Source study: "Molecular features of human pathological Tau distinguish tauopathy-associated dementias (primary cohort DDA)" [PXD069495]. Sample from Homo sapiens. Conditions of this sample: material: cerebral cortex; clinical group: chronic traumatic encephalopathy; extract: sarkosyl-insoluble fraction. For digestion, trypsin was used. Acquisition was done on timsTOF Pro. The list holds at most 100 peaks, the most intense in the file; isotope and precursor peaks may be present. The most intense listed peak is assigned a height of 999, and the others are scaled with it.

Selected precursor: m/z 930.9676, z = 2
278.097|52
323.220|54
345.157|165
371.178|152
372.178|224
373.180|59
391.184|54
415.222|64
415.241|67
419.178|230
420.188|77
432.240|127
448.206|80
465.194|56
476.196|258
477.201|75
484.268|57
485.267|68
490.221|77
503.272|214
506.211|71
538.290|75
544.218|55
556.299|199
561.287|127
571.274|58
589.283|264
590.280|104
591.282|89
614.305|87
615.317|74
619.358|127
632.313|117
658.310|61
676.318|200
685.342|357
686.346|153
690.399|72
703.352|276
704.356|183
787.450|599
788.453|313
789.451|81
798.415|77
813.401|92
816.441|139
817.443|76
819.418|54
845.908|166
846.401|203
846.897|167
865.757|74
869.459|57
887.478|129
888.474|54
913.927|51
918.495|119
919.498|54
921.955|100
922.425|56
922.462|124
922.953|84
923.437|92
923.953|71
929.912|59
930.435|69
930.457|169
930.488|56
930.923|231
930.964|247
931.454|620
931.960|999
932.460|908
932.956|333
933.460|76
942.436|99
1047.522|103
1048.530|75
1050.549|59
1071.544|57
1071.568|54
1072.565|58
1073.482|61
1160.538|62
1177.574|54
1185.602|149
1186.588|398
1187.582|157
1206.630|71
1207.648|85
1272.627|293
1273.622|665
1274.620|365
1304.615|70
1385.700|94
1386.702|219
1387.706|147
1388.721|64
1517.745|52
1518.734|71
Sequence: no confident match